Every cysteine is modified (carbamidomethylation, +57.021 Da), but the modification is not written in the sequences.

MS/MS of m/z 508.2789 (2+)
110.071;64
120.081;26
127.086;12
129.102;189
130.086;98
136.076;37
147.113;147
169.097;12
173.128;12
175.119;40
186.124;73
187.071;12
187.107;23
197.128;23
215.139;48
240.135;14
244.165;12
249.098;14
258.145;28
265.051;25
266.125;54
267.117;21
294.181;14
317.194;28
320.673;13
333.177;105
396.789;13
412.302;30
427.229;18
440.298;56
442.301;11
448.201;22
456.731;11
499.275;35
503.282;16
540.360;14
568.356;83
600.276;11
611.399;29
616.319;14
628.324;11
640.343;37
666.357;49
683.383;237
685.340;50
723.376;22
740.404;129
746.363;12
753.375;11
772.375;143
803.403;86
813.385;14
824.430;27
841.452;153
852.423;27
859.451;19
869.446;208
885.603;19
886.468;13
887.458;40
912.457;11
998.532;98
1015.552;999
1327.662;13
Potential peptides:
#1 RLGIQDGEK [99%]
Mods: none
Monoisotopic mass: 1014.5458 Da
Explained intensity: 68%
Backbone bonds with an ion: 7 of 8
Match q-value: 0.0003
Observed mass: 1014.543 Da
Fragment ions: 129.10 (y1-H2O), 130.09 (y1-NH3), 147.11 (y1), 258.15 (y2-H2O), 333.18 (y3), 412.30 (a4), 440.30 (b4), 448.20 (y4), 499.28 (precursor-H2O^2), 540.36 (a5), 568.36 (b5), 666.36 (b6-NH3), 683.38 (b6), 723.38 (b7-NH3), 740.40 (b7), 746.36 (y7), 841.45 (a8), 852.42 (b8-NH3), 859.45 (y8), 869.45 (b8), 1015.55 (precursor)
Probably mixed in: NVYHEGLGK, 2+, precursor 508.76. Ions: 503.28 (y5), 640.34 (y6), 803.40 (y7), 813.39 (b7)

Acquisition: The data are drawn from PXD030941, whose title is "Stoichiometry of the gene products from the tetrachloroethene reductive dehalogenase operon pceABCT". Enzymatic digestion was performed using trypsin. Instrument used: Orbitrap Exploris 480.